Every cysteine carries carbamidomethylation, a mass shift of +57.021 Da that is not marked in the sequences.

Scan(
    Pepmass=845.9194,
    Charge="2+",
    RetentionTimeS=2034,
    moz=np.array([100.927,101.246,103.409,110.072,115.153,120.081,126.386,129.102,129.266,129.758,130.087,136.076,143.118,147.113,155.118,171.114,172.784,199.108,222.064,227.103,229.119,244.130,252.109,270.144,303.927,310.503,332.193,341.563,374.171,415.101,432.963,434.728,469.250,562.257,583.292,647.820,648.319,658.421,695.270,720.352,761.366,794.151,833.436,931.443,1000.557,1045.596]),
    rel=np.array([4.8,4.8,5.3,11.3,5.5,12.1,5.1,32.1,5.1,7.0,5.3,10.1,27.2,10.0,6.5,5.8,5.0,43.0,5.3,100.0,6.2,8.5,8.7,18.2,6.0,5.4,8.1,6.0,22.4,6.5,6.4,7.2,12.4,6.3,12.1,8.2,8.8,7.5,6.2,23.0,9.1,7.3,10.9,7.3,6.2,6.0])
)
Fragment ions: 110.072 [H immonium] | 120.081 [F immonium] | 129.102 [y1-H2O+] | 130.087 [y1-NH3+] | 143.118 [a2+] | 147.113 [y1+] | 171.114 [b2+] | 332.193 [y3+] | 374.171 [internal PEF] | 469.250 [y4+] | 583.292 [y5+] | 647.820 [y11++] | 648.319 [y11++ iso1] | 720.352 [y6+] | 833.436 [y7+] | 931.443 [y8-NH3+]
Proposed sequence: GLPEFAQDLHNHGQK
Assignment confidence: 99%
Close rivals: nothing close
Modified residues: none
Calculated mass: 1689.8223 Da
Precursor mass error: +1.1 ppm
Protein: Sucrase-isomaltase, intestinal (Sis, F8VQM5)
Residues whose order the peaks leave open: G1-L2, P3-E4, F5-D8, G13-Q14

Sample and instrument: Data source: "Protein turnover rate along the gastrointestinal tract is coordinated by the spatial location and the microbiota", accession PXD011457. The sample derives from Mus musculus. The sample: fraction: SAX fraction pH 3. Protease used: trypsin. Peptide fragmentation: HCD.